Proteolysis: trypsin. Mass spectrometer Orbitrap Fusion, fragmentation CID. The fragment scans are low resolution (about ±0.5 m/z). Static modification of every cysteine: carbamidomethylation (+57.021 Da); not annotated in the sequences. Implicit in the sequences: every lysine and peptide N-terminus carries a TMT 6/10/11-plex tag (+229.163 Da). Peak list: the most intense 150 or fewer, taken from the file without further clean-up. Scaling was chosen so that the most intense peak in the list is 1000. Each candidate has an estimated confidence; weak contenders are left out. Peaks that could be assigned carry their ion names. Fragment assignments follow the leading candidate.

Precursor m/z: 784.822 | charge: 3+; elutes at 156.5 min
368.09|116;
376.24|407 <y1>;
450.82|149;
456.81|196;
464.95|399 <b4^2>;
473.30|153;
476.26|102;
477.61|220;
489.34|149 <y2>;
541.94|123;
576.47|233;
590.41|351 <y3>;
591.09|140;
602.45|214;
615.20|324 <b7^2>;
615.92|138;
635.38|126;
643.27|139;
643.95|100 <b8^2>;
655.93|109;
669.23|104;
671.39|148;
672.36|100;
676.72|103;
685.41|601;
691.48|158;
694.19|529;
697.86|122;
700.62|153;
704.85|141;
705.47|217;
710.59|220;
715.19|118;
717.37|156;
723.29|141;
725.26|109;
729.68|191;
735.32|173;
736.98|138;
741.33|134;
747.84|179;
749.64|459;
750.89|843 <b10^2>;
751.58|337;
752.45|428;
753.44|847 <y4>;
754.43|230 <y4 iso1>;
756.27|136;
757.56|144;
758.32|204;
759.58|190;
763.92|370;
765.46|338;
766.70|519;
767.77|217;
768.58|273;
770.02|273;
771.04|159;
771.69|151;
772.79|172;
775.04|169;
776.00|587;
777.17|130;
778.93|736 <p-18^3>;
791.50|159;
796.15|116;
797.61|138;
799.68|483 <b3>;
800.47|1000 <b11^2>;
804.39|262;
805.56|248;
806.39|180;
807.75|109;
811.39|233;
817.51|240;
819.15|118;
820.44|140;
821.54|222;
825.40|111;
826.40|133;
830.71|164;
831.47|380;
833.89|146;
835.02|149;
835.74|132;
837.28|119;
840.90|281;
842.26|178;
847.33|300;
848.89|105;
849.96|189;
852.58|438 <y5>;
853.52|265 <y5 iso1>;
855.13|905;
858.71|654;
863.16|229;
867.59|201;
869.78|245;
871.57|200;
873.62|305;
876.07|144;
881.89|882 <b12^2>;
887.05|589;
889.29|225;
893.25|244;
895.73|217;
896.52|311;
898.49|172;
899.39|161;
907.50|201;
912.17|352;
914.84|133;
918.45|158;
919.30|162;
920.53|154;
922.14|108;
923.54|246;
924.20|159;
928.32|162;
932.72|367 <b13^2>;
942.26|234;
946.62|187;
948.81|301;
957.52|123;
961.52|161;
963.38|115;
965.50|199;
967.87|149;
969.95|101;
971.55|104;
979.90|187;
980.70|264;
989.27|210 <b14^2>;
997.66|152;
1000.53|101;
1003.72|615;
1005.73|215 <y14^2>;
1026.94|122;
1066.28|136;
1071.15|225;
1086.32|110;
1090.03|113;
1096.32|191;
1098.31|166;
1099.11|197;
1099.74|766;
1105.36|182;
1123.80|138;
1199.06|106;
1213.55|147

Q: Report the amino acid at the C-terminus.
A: K, that is, lysine.

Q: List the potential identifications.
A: LVKEGPFGTLVYTIK (prob. 0.99)

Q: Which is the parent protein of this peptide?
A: Metalloproteinase inhibitor 3 (TIMP3, P35625), residues 51 to 65.

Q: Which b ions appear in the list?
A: b3, b4, b7, b8, b10, b11, b12, b13 and b14.

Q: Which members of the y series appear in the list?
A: y1, y2, y3, y4, y5 and y14.

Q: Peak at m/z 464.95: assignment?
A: The peak at m/z 464.95 is assigned to b4^2, which represents the first 4 residues (LVKE), charge 2+.